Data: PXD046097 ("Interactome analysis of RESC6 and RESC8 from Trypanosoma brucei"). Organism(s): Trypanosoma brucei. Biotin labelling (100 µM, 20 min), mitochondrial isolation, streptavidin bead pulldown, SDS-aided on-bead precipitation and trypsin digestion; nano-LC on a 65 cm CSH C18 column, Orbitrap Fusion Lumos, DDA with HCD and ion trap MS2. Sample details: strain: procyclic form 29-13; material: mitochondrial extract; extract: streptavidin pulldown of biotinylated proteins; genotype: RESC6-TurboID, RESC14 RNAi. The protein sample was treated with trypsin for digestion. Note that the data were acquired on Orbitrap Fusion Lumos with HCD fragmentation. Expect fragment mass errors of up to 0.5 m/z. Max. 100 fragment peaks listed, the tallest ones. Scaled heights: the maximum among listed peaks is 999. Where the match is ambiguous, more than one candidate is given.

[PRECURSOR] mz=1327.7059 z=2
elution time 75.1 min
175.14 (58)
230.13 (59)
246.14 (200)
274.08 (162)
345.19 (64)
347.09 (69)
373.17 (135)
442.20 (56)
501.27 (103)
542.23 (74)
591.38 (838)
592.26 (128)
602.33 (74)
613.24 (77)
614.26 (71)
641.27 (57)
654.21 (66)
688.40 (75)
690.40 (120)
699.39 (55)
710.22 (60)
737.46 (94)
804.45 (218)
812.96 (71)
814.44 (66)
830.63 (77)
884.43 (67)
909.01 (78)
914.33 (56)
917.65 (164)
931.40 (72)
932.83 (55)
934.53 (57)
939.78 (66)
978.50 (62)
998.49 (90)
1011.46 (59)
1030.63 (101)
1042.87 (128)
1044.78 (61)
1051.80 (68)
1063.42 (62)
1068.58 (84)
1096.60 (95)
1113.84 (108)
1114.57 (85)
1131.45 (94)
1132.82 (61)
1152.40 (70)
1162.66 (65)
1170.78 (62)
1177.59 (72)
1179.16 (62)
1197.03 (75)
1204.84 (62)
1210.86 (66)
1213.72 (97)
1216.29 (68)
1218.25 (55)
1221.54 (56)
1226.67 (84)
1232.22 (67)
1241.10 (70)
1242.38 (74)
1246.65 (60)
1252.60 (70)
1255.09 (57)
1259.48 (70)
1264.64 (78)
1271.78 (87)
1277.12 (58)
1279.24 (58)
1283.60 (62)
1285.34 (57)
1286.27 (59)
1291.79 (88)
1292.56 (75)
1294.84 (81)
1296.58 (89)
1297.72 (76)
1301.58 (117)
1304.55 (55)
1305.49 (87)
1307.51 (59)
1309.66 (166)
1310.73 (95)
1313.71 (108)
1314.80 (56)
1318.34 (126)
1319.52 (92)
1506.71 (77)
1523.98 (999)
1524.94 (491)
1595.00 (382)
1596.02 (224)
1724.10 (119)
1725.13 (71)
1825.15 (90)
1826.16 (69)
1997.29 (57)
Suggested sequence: C(cam)LVQTGGNTEAPVPSLILNVPFTAR, probability 0.99
Modifications: carbamidomethylation on C1 | Monoisotopic mass: 2653.3898 Da | Precursor mass error: +2.8 ppm | Share of listed intensity explained: 54% | Backbone bonds with an ion: 16 of 24 | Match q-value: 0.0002 | Source protein: Uncharacterized protein (Tb09.211.2010, Q38DV3) | Observed mass: 2653.397 Da | Order not fixed by the main ion series: C1-L2, G7-N8, P12-L16, P21-F22, T23-A24
Fragment matches:
y1	175.14
y2 or a2	246.14
b2	274.08
a3	345.19
y3	347.09
b3	373.17
b4	501.27
y5	591.38
y5 isotope	592.26
b5	602.33
b6-H2O	641.27
a7	688.40
y6	690.40
b7-NH3	699.39
y7	804.45
b9-NH3	914.33
y8	917.65
b9	931.40
y19^2	998.49
y9	1030.63
y21-H2O^2	1068.58
b11-NH3	1114.57
b11	1131.45
y11-NH3	1213.72
b13-H2O	1309.66
y14	1523.98
y14 isotope	1524.94
y15	1595.00
y15 isotope	1596.02
y16	1724.10
y16 isotope	1725.13
y17	1825.15
y17 isotope	1826.16